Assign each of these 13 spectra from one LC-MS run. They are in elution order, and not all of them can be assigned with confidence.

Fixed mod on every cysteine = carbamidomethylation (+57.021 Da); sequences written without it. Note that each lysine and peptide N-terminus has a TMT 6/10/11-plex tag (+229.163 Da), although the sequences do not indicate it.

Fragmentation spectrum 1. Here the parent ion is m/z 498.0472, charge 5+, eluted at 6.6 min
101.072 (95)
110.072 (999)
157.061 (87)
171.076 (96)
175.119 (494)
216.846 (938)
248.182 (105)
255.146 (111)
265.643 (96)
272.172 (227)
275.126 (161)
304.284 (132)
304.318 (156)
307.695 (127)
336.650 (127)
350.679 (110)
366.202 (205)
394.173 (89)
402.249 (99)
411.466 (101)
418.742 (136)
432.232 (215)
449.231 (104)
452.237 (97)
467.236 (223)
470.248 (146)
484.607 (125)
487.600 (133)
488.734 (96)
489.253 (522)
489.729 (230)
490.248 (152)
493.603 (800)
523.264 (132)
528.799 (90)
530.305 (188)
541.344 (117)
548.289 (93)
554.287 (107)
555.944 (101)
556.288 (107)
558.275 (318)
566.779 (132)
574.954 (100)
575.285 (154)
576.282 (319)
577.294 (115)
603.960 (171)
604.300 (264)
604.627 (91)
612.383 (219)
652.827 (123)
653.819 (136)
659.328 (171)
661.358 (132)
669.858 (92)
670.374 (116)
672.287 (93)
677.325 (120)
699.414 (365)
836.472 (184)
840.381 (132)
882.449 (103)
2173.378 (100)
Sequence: no peptide assigned

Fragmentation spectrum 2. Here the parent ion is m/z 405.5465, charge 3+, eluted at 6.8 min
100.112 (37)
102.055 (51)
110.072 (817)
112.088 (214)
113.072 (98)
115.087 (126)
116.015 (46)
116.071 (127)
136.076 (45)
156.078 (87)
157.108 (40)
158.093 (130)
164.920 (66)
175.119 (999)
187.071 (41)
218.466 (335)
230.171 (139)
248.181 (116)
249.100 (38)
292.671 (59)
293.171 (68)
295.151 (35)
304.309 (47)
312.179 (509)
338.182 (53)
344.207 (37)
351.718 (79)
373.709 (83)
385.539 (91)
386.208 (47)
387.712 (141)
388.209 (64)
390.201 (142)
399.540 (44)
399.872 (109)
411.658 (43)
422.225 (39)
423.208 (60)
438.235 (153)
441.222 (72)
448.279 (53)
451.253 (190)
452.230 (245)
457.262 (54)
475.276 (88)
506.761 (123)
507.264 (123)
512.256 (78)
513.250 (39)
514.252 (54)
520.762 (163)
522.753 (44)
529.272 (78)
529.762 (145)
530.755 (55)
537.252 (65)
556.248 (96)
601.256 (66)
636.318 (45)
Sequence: CLRDEHR
Chance of being right: 70%
Peak identities: 102.055 [imm. E], 110.072 [imm. H], 112.088 [imm. R-NH3], 157.108 [y1-H2O], 158.093 [y1-NH3], 175.119 [y1], 230.171 [whole tag], 295.151 [y2-NH3], 312.179 [y2], 387.712 [b4^2+], 390.201 [b1], 399.540 [p-H2O^3+], 399.872 [p-NH3^3+], 423.208 [y3-H2O], 441.222 [y3], 452.230 [b5^2+], 520.762 [b6^2+], 556.248 [y4]

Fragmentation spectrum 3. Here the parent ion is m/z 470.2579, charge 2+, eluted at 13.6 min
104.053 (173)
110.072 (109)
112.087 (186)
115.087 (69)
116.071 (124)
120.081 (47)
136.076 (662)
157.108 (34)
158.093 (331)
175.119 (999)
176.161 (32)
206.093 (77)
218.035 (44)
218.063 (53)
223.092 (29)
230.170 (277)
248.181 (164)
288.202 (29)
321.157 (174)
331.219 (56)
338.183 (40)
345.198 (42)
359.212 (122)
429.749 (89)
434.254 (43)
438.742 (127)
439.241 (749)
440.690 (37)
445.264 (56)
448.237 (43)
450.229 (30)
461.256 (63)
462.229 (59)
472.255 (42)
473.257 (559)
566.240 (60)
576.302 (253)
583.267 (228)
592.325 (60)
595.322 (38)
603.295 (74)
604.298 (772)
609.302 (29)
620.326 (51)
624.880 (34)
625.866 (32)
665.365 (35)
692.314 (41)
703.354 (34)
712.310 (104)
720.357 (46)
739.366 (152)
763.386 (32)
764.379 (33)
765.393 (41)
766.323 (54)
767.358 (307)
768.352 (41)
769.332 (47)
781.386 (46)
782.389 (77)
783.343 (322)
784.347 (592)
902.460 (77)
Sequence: no peptide assigned

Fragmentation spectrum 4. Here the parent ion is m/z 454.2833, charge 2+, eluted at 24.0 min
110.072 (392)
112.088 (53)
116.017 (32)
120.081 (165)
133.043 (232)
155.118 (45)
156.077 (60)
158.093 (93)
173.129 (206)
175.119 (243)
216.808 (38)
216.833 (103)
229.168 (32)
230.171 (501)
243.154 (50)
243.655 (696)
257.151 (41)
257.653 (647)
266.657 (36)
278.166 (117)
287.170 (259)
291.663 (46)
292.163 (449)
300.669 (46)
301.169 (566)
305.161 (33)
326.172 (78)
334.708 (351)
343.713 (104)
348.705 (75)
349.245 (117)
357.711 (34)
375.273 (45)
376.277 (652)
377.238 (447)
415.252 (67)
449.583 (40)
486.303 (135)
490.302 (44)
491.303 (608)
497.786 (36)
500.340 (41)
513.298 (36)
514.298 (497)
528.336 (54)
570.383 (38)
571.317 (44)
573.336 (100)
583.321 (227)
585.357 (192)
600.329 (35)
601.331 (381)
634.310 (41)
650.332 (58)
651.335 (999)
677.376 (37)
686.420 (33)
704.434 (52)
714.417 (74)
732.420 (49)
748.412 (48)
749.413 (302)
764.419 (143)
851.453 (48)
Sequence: no peptide assigned

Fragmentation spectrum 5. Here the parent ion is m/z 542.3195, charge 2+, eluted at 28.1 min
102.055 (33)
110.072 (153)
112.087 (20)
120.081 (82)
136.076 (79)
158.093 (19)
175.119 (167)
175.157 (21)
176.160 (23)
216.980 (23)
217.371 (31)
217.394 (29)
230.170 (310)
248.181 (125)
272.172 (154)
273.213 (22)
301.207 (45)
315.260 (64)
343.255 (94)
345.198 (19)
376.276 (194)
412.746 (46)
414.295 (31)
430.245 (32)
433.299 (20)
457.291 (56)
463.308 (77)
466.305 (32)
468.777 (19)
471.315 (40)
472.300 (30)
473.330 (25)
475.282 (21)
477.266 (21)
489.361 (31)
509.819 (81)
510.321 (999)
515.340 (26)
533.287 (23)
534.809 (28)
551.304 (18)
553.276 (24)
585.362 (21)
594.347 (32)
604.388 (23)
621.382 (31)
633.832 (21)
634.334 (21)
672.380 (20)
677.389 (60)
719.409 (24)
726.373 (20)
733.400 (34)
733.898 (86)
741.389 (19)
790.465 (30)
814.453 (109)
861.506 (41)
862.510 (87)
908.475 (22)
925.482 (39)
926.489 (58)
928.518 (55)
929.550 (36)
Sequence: no reliable match

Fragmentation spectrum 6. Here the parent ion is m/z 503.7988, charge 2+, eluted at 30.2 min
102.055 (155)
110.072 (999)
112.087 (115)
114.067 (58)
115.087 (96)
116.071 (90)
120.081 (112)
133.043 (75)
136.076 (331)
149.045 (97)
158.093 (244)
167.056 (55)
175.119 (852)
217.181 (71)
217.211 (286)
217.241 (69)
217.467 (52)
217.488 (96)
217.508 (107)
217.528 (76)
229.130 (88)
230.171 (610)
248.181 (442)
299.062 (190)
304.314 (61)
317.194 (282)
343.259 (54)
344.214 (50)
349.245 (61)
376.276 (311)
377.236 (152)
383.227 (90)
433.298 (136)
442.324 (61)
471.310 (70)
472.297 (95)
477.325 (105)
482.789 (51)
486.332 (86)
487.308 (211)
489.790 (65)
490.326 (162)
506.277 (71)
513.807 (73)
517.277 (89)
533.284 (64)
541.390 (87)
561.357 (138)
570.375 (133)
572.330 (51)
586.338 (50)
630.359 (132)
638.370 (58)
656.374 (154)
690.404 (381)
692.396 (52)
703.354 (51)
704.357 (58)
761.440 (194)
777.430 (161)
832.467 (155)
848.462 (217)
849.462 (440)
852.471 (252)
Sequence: FLAEAAR
Chance of being right: 70%
Peak identities: 102.055 [imm. E], 112.087 [imm. R-NH3], 120.081 [imm. F], 158.093 [y1-NH3], 175.119 [y1], 229.130 [y2-NH3], 230.171 [whole tag], 317.194 [y3], 349.245 [a1], 377.236 [b1], 490.326 [b2], 517.277 [y5], 561.357 [b3], 630.359 [y6], 690.404 [b4], 761.440 [b5], 832.467 [b6]

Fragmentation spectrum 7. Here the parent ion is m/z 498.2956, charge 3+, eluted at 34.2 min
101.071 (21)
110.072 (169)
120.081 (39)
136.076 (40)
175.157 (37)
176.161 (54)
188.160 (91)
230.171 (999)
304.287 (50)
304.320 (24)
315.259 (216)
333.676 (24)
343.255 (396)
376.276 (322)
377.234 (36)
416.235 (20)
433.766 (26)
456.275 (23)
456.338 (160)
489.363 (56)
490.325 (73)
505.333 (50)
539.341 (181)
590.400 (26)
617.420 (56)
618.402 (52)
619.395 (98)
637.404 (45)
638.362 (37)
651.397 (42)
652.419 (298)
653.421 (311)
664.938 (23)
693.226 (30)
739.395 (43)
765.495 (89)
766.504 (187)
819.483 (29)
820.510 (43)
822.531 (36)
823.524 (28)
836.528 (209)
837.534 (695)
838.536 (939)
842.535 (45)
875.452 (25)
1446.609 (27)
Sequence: no reliable match

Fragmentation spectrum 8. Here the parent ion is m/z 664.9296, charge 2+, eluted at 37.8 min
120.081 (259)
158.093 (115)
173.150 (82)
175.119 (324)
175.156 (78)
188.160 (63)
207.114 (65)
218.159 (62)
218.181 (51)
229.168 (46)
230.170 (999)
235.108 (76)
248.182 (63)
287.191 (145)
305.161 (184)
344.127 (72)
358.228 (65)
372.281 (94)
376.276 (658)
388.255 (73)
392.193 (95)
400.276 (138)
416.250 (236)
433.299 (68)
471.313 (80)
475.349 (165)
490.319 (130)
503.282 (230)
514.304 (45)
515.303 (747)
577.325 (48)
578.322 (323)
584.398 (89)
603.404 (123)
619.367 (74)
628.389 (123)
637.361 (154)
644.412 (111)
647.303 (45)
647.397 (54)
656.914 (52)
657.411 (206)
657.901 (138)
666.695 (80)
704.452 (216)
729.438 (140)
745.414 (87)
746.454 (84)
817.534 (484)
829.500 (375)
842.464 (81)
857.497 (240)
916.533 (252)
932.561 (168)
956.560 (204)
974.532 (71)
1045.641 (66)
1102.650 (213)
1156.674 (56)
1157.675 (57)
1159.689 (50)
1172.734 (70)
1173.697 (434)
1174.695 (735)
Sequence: no reliable match

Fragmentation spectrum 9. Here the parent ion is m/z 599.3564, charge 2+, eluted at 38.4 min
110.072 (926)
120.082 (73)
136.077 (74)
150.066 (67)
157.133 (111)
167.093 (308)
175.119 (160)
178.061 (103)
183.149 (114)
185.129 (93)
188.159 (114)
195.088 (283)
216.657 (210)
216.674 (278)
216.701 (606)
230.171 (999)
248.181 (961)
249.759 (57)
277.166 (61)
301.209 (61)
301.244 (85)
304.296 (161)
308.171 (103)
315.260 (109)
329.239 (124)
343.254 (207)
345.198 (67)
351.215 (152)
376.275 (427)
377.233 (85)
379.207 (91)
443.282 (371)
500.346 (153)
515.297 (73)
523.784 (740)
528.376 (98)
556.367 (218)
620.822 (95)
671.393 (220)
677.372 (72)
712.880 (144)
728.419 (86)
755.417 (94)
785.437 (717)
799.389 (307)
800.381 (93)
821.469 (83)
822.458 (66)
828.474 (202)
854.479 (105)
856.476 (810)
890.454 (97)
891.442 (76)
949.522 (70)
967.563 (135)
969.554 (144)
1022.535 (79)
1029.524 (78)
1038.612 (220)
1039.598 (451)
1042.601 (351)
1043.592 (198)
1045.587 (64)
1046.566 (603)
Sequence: no confident match

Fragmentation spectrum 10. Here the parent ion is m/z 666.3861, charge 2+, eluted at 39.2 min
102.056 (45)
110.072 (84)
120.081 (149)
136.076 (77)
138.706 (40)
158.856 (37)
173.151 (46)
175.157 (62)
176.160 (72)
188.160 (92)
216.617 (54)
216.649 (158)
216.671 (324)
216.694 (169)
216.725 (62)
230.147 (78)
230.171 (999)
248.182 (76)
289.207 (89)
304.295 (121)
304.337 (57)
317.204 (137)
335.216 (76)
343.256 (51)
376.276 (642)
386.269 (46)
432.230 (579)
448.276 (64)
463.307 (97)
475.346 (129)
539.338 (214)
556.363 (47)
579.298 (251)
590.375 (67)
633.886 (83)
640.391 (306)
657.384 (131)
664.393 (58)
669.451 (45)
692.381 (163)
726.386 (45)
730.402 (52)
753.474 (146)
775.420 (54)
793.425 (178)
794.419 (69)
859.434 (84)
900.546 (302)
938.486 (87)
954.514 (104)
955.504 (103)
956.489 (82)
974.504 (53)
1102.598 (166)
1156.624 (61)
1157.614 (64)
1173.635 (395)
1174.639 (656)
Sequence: no confident match

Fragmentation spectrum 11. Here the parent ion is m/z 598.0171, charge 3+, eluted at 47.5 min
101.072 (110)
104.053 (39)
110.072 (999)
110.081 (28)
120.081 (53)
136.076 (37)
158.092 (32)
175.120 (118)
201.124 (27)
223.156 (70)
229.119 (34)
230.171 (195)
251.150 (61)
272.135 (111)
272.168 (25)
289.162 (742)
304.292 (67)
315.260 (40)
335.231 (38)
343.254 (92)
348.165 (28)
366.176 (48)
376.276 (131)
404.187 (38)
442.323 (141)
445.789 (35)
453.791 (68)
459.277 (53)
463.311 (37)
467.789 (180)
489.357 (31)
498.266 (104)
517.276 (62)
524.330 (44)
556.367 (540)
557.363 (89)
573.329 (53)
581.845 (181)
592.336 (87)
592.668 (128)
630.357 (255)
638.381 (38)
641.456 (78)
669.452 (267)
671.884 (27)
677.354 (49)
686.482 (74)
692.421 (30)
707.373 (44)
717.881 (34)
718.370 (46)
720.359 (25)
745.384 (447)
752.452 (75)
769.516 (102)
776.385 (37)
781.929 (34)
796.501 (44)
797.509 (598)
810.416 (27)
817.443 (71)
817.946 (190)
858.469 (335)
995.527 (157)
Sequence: LVNLQHLDLLNNR at M+1
Chance of being right: 90%
Formula: C76[13C]4H136N23[15N]O22 | Calculated mass: 1790.0366 Da | Share of listed intensity explained: 61%
Peak identities: 101.072 [imm. Q], 110.072 [imm. H], 158.092 [y1-NH3], 175.120 [y1], 201.124 [internal-LD-CO], 223.156 [internal-HL-CO], 229.119 [internal-LD], 230.171 [whole tag], 251.150 [internal-HL], 272.135 [y2-NH3], 289.162 [y2], 315.260 [a1], 343.254 [b1], 366.176 [internal-HLD], 442.323 [b2], 459.277 [b6-NH3^2+], 467.789 [b6^2+], 524.330 [b7^2+], 556.367 [b3], 573.329 [b8-NH3^2+], 581.845 [b8^2+], 638.381 [b9^2+], 641.456 [a4], 669.452 [b4], 769.516 [a5], 797.509 [b5]

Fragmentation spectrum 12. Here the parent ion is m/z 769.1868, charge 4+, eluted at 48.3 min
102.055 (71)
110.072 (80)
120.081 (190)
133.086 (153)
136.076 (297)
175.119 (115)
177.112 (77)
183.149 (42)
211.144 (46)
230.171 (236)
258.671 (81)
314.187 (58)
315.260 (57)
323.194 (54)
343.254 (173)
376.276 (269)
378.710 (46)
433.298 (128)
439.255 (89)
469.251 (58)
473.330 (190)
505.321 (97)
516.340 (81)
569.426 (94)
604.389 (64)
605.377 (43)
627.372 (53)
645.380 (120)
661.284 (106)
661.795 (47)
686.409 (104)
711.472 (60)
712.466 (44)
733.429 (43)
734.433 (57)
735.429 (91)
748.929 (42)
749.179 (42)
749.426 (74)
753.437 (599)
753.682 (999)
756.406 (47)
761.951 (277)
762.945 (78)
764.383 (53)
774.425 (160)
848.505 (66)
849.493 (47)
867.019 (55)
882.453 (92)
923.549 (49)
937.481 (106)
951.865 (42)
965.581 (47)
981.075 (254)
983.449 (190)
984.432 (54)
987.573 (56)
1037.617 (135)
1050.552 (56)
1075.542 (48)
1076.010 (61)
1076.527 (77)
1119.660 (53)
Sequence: not identified

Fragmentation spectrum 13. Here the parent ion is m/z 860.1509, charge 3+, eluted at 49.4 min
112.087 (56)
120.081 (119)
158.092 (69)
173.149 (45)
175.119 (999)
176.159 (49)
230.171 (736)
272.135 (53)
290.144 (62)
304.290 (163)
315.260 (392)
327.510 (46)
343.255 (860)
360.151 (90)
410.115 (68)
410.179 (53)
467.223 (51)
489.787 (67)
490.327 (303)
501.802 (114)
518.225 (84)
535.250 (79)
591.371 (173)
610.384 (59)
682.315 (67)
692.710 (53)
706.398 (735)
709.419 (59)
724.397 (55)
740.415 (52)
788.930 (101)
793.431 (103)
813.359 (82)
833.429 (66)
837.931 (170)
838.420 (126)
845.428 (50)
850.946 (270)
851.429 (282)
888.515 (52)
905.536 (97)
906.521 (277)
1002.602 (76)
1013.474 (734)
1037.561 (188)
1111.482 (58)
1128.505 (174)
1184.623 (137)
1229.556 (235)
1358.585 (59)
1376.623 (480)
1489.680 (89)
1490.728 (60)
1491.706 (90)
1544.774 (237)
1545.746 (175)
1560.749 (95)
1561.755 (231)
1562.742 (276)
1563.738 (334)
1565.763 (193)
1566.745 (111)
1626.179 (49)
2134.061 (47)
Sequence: unidentified

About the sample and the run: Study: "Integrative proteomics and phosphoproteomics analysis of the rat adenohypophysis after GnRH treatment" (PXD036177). This one is from Rattus norvegicus. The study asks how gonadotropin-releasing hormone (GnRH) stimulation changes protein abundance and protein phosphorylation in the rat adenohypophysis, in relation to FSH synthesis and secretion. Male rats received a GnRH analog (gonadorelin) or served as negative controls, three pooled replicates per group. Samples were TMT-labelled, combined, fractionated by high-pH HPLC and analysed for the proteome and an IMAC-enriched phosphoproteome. Sample conditions: material: adenohypophysis; multiplexed conditions: negative control and GnRH (gonadorelin) treated. enzyme=trypsin. Instrument and fragmentation method: Q Exactive HF, HCD.